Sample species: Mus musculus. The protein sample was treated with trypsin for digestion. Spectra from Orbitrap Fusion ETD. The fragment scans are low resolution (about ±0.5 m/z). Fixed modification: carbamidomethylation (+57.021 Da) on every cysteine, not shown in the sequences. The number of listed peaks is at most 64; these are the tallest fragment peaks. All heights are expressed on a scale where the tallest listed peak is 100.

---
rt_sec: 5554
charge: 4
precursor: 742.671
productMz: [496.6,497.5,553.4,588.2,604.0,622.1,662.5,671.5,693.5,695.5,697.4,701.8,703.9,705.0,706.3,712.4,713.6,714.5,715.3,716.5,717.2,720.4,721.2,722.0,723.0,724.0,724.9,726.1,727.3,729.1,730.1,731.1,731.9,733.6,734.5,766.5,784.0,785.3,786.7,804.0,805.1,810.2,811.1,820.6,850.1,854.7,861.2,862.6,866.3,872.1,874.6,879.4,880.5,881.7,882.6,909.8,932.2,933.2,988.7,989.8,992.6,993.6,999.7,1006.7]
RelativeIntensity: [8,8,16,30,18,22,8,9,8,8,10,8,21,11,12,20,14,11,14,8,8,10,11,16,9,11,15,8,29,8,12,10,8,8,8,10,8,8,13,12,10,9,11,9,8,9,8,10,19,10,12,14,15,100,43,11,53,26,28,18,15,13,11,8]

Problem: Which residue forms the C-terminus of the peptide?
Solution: Lysine, K.

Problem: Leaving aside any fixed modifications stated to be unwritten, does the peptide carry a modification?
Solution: None.

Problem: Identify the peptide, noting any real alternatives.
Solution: QLLWGPALLITPVLEPGKTEVTGYFPK
How sure: near certain

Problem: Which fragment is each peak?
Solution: 712.4 (y6) | 662.5 (y12++) | 881.7 (y16++) | 588.2 (y16+++) | 932.2 (y17++) | 988.7 (y18++) | 695.5 (b6) | 766.5 (b7) | 879.4 (b8) | 992.6 (b9)

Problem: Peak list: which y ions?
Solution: y6, y12, y16, y17 and y18.